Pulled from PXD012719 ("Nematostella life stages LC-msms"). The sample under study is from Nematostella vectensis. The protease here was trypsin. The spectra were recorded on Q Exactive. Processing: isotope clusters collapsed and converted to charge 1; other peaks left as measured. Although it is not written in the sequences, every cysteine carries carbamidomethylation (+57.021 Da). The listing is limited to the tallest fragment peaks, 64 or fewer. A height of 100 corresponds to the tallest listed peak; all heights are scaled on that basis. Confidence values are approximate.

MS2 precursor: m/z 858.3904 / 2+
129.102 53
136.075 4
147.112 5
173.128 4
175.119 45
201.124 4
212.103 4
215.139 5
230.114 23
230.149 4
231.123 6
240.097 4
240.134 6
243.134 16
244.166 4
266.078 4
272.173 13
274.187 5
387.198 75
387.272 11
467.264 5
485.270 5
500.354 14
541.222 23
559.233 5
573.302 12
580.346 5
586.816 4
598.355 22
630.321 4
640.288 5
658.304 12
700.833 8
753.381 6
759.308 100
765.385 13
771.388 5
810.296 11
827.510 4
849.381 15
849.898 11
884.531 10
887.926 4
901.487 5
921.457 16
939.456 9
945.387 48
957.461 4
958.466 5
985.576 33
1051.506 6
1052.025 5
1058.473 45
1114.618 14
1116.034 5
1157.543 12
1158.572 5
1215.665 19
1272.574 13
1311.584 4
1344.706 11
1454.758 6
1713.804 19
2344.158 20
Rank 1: EGEKDVLWPCDPDR
Reliability: almost certain
PTMs: only the fixed ones | Error: +2.4 ppm | Explained intensity: 49% | Bond coverage: 8 of 13 | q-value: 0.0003 | From protein: phosphoenolpyruvate carboxykinase (GTP) (NEMVEDRAFT_v1g103590, A7S418) | Protein's organism: Nematostella vectensis | Observed mass: 1714.766 Da | Order taken from the database: E1-E3, P9-D11, P12-D13
Assignments: 175.119 (y1+), 387.198 (y3+), 541.222 (b5-H2O+), 559.233 (b5+), 640.288 (b6-H2O+), 658.304 (b6+), 700.833 (y11++), 753.381 (b7-H2O+), 759.308 (y6+), 771.388 (b7+), 849.381 (p-H2O++), 939.456 (b8-H2O+), 945.387 (y7+), 957.461 (b8+), 958.466 (b8+ isotope), 1058.473 (y8+), 1157.543 (y9+), 1272.574 (y10+)